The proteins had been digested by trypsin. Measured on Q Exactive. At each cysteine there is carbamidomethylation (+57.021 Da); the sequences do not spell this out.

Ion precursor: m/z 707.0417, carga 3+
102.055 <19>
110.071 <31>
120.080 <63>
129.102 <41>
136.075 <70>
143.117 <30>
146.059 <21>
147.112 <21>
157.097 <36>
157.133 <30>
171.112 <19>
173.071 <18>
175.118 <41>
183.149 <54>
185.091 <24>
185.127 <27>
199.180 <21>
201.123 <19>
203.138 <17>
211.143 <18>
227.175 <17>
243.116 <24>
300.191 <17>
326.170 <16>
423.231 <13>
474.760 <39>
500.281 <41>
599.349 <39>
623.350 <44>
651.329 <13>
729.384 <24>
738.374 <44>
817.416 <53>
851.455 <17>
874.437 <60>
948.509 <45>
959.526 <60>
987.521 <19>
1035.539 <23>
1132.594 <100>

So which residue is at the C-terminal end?
Arginine [R].

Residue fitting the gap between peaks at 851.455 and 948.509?
A difference of 97.054 is observed; it matches proline (P), residue mass 97.053.

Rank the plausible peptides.
RITEVW(diox)GIPSPIDTVFTR, fairly high, 90%

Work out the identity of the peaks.
102.055	Imm-E
120.080	Imm-F
143.117	int. GI-CO
157.097	int. PS-CO
171.112	int. GI
175.118	y1
183.149	int. IP-CO
185.091	int. PS
201.123	int. TV
211.143	int. IP
326.170	int. PID
423.231	y3
474.760	y8^2+
500.281	b4
599.349	b5
623.350	y5
738.374	y6
817.416	b6
851.455	y7
874.437	b7
948.509	y8
959.526	a8
987.521	b8
1035.539	y9
1132.594	y10

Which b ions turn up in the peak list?
b4, b5, b6, b7 and b8.